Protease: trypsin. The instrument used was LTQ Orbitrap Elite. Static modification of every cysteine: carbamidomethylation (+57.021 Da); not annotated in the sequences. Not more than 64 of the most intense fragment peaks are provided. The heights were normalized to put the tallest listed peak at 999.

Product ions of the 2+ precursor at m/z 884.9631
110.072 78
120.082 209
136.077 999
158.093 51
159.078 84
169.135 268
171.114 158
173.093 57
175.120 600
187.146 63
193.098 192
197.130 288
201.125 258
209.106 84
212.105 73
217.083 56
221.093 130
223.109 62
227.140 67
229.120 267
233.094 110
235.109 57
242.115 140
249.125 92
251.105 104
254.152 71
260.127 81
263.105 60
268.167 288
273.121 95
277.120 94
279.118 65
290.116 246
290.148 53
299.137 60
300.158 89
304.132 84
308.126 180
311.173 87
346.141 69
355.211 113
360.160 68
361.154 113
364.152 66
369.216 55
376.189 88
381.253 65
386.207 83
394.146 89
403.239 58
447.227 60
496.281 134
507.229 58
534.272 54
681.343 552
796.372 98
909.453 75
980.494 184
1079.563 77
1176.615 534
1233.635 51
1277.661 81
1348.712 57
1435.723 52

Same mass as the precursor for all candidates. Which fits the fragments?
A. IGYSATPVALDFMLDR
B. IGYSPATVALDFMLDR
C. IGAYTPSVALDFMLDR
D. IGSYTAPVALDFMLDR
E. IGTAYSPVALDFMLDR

Option: A; peptide: IGYSATPVALDFMLDR. Totals of matched b and y ions: 13 for A, 11 for B, 9 for C, 11 for D and 10 for E.

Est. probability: 0.99
Fragment ions:
- 175.120: y1
- 290.148: y2
- 534.272: y4
- 681.343: y5
- 796.372: y6
- 909.453: y7
- 980.494: y8
- 1079.563: y9
- 1176.615: y10
- 1277.661: y11
- 1348.712: y12
- 1435.723: y13
- 171.114: b2
- 158.093: y1-NH3
- 273.121: y2-NH3
- 386.207: y3-NH3
- 159.078: internal SA
- 169.135: internal PV-CO
- 173.093: internal AT
- 193.098: internal GY-CO
- 197.130: internal PV
- 201.125: internal LD-CO
- 221.093: internal GY
- 223.109: internal YS-CO
- 229.120: internal LD
- 233.094: internal YS-H2O
- 235.109: internal DF-CO
- 242.115: internal SAT-H2O
- 251.105: internal YS
- 260.127: internal SAT
- 263.105: internal DF
- 268.167: internal PVA
- 279.118: internal FM
- 290.116: internal GYS-H2O
- 300.158: internal ALD
- 308.126: internal GYS
- 360.160: internal MLD
- 369.216: internal ATPV
- 376.189: internal LDF
- 381.253: internal PVAL
- 394.146: internal DFM
- 447.227: internal ALDF
- 496.281: internal PVALD
- 507.229: internal LDFM
- 120.082: imm(F)
- 136.077: imm(Y)